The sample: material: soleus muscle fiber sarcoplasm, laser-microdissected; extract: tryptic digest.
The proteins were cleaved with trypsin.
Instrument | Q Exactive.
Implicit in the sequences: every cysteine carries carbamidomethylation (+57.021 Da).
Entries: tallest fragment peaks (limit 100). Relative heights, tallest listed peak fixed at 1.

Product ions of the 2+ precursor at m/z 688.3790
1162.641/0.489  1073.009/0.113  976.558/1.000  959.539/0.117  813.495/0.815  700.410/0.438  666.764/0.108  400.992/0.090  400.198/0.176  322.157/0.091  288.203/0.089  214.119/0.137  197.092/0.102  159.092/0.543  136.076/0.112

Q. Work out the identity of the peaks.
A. {"y2": 288.20, "y6": 700.41, "y7": 813.50, "y8": 976.56, "y9": 1162.64, "b2": 214.12, "b3": 400.20, "y8-NH3": 959.54, "b2-NH3": 197.09, "Y immonium": 136.08, "W immonium": 159.09}

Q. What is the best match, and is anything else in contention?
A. VNWYLNGQLIR
Assignment confidence: high, 99%

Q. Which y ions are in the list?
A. y2, y6, y7, y8 and y9.

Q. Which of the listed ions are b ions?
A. b2 and b3.